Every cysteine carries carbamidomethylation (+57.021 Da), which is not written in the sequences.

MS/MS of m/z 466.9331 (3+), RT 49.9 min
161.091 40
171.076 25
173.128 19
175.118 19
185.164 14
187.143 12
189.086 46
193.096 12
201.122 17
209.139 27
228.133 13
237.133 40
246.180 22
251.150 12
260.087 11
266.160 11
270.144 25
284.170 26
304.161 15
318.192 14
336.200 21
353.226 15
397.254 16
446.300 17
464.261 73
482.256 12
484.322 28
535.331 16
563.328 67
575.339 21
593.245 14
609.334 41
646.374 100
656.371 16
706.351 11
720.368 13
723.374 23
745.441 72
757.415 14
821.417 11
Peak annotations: {"284.170": "y2 +HK", "397.254": "y3 +L", "609.334": "y5 +PD", "723.374": "y6 +N", "237.133": "b2 +HV", "336.200": "b3 +V", "464.261": "b4 +Q", "563.328": "b5 +V", "266.160": "y2-H2O", "706.351": "y6-NH3", "318.192": "b3-H2O", "209.139": "a2", "535.331": "a5"}
Sequence: HVVQVINPDLHK
Probability: 0.99
Modified residues: none; Chemical formula: C63H103N19O17; Monoisotopic mass: 1397.7779 Da; Explained intensity: 38%; Neutral mass: 1397.777 Da; Order taken from the database: H1-V2, P8-D9, H11-K12

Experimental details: Proteolytic enzyme: trypsin. Analysis was carried out on Q Exactive.